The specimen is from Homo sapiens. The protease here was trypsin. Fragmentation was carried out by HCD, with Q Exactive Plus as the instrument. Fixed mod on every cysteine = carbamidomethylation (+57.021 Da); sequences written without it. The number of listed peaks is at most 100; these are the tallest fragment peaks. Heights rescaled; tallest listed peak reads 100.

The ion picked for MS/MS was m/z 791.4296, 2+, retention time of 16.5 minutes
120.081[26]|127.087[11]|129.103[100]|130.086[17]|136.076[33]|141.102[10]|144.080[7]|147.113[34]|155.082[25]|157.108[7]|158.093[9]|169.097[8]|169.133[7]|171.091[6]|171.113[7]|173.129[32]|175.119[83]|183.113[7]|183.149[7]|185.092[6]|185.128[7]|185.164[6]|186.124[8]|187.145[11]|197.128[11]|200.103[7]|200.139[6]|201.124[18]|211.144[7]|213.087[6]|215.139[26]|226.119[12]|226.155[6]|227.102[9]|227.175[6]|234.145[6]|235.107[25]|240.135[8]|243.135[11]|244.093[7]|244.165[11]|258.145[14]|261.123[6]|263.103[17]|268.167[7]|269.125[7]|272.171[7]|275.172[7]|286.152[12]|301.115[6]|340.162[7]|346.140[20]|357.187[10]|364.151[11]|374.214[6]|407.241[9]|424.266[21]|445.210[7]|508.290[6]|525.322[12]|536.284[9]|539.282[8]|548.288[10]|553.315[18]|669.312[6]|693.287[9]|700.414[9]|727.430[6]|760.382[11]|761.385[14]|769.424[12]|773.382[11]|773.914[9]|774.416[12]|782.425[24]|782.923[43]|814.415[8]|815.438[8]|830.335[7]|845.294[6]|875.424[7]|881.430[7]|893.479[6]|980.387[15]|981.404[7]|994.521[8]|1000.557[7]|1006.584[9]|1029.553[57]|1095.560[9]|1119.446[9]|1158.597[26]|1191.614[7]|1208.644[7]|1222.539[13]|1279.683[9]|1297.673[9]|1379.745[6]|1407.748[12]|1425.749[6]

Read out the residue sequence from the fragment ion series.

Precursor at m/z 791.4296 and 2+, hence neutral mass 1580.845 Da.

y series, read from the C-terminus, beginning at water plus a proton (19.018):
y1 175.119: +156.101 = R
y3 374.214: +199.095 = possibly A + Q (order not shown)
y? 1029.553: +655.339 = an open gap
y? 1158.597: +129.044 = E
Remaining mass between the last y ion and MH+: 423.25 = an open gap

b series, reading in from the N-terminus, initial value a proton (1.007):
b2 155.082: +154.075 = possibly G + P (order not shown)
b3 268.167: +113.085 = L/I
b4 424.266: +156.099 = R
b5 553.315: +129.049 = E
b? 881.430: +328.115 = an open gap
b? 994.521: +113.091 = L/I
b? 1095.560: +101.039 = T
b? 1208.644: +113.084 = L/I
b? 1279.683: +71.039 = A
b? 1407.748: +128.065 = Q
Mass difference, last b ion to MH+ minus H2O: 156.09 = R

The steps fix [gap 154.075]LRE[gap 328.115]LTLAQR, where a mass stands for residues that they leave open. L = Leu or Ile.

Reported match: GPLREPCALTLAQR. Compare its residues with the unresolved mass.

154.075 Da is GP, whose residues add up to 154.074.
328.115 Da is PC[+57.0215]A, whose residues add up to 328.121.
The peptide's calculated mass is 1580.846 Da.

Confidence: 0.99
Matched peaks: 175.119 y(1) | 374.214 y(3) | 1029.553 y(9) | 1158.597 y(10) | 155.082 b(2) | 268.167 b(3) | 424.266 b(4) | 553.315 b(5) | 881.430 b(8) | 994.521 b(9) | 1095.560 b(10) | 548.288 b(10)^2 | 1208.644 b(11) | 1279.683 b(12) | 1407.748 b(13) | 157.108 y(1)-18 | 158.093 y(1)-17 | 286.152 y(2)-17 | 357.187 y(3)-17 | 1297.673 y(11)-17 | 407.241 b(4)-17 | 536.284 b(5)-17 | 539.282 b(10)-18^2 | 1191.614 b(11)-17 | 127.087 a(2) | 1379.745 a(13) | 782.425 parent-18^2 | 782.923 parent-17^2